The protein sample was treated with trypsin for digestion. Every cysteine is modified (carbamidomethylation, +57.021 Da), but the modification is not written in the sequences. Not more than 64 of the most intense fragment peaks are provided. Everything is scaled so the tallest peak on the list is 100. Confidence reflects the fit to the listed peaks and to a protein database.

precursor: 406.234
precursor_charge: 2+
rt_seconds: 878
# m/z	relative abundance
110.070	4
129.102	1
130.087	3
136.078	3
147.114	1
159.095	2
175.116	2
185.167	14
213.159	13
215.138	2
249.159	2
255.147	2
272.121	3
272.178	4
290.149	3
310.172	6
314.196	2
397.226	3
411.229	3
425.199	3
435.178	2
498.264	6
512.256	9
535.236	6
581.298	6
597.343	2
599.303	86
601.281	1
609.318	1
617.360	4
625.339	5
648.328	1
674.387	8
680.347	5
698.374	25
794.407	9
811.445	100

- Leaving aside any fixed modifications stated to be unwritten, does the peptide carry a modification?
  No, there is none to report.

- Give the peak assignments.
  175.116 y1+ +R
272.178 y2+ +P
498.264 y4+ +PE
599.303 y5+ +T
698.374 y6+ +V
213.159 b2+ +LV
314.196 b3+ +T
255.147 y2-NH3+
581.298 y5-H2O+
680.347 y6-H2O+
185.167 a2+
397.226 parent-H2O++
811.445 parent+
425.199 internal TPEP

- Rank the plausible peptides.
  {"LVTPEPR": 0.99}